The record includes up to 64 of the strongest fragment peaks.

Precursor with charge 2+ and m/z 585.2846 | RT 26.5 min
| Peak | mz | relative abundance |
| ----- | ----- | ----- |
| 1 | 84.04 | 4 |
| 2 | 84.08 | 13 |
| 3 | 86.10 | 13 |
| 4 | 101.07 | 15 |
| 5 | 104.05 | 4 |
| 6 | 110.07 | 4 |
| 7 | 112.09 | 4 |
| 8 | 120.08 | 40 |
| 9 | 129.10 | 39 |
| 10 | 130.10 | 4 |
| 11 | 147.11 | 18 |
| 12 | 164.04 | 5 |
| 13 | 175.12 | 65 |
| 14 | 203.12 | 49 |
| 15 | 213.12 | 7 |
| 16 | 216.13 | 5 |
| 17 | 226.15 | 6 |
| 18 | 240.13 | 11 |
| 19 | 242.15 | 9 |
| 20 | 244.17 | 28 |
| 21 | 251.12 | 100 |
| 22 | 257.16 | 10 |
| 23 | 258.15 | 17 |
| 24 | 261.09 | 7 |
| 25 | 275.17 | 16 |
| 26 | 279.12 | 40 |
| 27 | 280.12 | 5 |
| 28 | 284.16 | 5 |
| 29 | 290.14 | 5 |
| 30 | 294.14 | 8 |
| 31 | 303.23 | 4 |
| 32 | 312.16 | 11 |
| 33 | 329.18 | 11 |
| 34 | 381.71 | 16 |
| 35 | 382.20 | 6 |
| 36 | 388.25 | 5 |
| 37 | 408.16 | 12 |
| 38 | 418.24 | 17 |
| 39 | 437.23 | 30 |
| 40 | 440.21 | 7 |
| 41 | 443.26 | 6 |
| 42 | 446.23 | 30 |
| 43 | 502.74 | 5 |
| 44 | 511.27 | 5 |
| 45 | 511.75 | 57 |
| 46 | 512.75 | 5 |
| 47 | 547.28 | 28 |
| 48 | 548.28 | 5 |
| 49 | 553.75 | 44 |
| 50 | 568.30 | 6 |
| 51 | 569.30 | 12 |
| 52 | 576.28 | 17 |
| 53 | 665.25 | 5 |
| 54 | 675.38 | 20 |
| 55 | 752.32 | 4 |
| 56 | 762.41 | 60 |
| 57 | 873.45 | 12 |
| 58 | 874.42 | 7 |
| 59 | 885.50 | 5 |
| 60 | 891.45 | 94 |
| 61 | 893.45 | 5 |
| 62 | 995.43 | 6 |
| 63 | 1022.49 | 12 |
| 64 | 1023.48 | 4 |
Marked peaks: 175.12 = y1 +R | 290.14 = y2 +D | 418.24 = y3 +K | 547.28 = y4 +E | 675.38 = y5 +K | 762.41 = y6 +S | 381.71 = y6²⁺ | 891.45 = y7 +E | 446.23 = y7²⁺ | 1022.49 = y8 +M | 511.75 = y8²⁺ | 279.12 = b2 +FM | 408.16 = b3 +E | 873.45 = y7-H2O | 874.42 = y7-NH3 | 437.23 = y7-H2O²⁺ | 502.74 = y8-H2O²⁺ | 251.12 = a2 | 576.28 = precursor-H2O²⁺ | 216.13 = internal SK | 240.13 = internal KE-H2O | 258.15 = internal KE | 261.09 = internal ME | 84.04 = imm E-H2O | 84.08 = imm K-NH3 | 104.05 = imm M | 112.09 = imm R-NH3 | 120.08 = imm F
Peptide matches:
#1 FMESKEKDR - firm
Modifications: none | Monoisotopic mass: 1168.5547 Da | Precursor error: -0.0 ppm | Share of listed intensity explained: 65% | Cleavages seen: 8 of 8 | Residues whose order the peaks leave open: none

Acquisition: The analysed material came from Homo sapiens. The sample: strain: U2OS; material: cells (histone gel bands from total extract). Digested with trypsin. Data were collected with HCD fragmentation on Q Exactive HF.